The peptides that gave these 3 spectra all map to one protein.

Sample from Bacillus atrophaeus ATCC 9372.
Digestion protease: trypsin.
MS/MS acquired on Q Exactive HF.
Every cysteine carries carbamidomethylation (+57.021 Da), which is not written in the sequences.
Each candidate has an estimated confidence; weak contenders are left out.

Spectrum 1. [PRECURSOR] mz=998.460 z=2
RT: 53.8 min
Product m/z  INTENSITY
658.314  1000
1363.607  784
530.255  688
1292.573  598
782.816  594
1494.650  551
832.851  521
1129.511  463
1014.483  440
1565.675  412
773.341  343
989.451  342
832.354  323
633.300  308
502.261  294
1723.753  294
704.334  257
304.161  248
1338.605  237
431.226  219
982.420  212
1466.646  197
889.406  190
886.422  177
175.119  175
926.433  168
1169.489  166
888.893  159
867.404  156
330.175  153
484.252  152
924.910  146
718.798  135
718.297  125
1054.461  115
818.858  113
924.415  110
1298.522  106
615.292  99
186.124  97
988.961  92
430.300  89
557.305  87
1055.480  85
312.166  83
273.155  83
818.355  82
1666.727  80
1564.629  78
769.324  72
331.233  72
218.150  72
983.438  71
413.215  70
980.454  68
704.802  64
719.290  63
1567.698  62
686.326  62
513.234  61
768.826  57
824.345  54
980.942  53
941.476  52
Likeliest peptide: SGKGTAMAYDQIDGAPEER, 99%
Peak labels: y1 = 175.119; int. GK = 186.124; b3 = 273.155; y2 = 304.161; b4-18 = 312.166; b4 = 330.175; b5-18 = 413.215; b5 = 431.226; b6-18 = 484.252; b6 = 502.261; y4-17 = 513.234; y4 = 530.255; b7-18 = 615.292; b7 = 633.300; y6 = 658.314; b8-18 = 686.326; b8 = 704.334; y7 = 773.341; b9 = 867.404; y8 = 886.422; y17^2+ = 926.433; b10 = 982.420; precursor-18^2+ = 989.451; y9 = 1014.483; y10 = 1129.511; y11 = 1292.573; b13 = 1338.605; y12 = 1363.607; b15 = 1466.646; y13 = 1494.650; y14 = 1565.675; y15 = 1666.727; y16 = 1723.753
Probable second peptide in the scan: YRDNNYLDDEHEVIAK (2+, m/z 997.47): y2 = 218.150; y3 = 331.233; y4 = 430.300; b8 = 1054.461; b9 = 1169.489; b10 = 1298.522; b12 = 1564.629

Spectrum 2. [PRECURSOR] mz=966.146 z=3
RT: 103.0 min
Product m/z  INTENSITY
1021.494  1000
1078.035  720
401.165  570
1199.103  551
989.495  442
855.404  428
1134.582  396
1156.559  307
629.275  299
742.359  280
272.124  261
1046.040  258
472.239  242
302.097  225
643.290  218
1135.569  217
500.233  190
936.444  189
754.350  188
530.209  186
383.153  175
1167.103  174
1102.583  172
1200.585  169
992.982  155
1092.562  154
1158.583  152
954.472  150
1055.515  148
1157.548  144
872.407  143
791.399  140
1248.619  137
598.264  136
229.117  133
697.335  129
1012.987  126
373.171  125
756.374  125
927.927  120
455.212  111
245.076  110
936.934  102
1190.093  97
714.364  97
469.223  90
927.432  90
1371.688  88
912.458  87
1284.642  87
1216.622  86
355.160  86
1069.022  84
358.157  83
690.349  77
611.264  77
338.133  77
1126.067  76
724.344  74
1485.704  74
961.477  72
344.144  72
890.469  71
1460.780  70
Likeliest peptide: VGDEVEIIGLQEENSKTTVTGVEM(ox)FR, 99%
Peak labels: int. EV = 229.117; int. DE = 245.076; b3 = 272.124; int. GDE = 302.097; int. DEV = 344.144; int. EVE = 358.157; a4 = 373.171; b4-18 = 383.153; b4 = 401.165; y3 = 469.223; a5 = 472.239; b5 = 500.233; y4 = 598.264; b6-18 = 611.264; b6 = 629.275; y6-64 = 690.349; y5 = 697.335; a7 = 714.364; b7-18 = 724.344; b7 = 742.359; y6 = 754.350; y7-64 = 791.399; y7 = 855.404; y15^2+ = 872.407; y8-64 = 890.469; b9 = 912.458; y16-18^2+ = 927.432; y16-17^2+ = 927.927; y16^2+ = 936.444; y8 = 954.472; y18-64^2+ = 989.495; y17^2+ = 992.982; b19-17^2+ = 1012.987; y18^2+ = 1021.494; y19-64^2+ = 1046.040; y9 = 1055.515; y19-18^2+ = 1069.022; y19^2+ = 1078.035; y10-64 = 1092.562; y20-64^2+ = 1102.583; y20-17^2+ = 1126.067; y20^2+ = 1134.582; y10 = 1156.559; y21-64^2+ = 1167.103; y21-18^2+ = 1190.093; y21^2+ = 1199.103; y22^2+ = 1248.619; y11 = 1284.642; y12 = 1371.688

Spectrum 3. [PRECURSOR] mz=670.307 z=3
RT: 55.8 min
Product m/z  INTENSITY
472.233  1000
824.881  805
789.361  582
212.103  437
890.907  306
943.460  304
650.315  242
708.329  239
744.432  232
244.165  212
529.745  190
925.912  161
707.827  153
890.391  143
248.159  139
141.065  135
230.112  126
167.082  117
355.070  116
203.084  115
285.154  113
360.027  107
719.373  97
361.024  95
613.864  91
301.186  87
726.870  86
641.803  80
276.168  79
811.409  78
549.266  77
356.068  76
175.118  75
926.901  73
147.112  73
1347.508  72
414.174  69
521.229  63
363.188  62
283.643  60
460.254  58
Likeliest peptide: GTAMAYDQIDGAPEERER, 99%
Peak labels: b2-18 = 141.065; y1 = 175.118; int. AM = 203.084; b3-18 = 212.103; b3 = 230.112; b5-18 = 414.174; y3 = 460.254; y8^2+ = 472.233; y9-17^2+ = 521.229; y9^2+ = 529.745; y11-17^2+ = 641.803; y11^2+ = 650.315; y12^2+ = 707.827; y12^2+ 13C = 708.329; y13^2+ = 789.361; y14^2+ = 824.881; y15^2+ = 890.391; y16^2+ = 925.912; y8 = 943.460

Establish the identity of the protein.
Elongation factor Tu (tuf, A0ABN3ZL50).

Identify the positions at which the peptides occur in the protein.
SGKGTAMAYDQIDGAPEER (40-58), GTAMAYDQIDGAPEERER (43-60), VGDEVEIIGLQEENSKTTVTGVEMFR (240-265).

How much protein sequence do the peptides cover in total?
Coverage 12% (47/396 residues).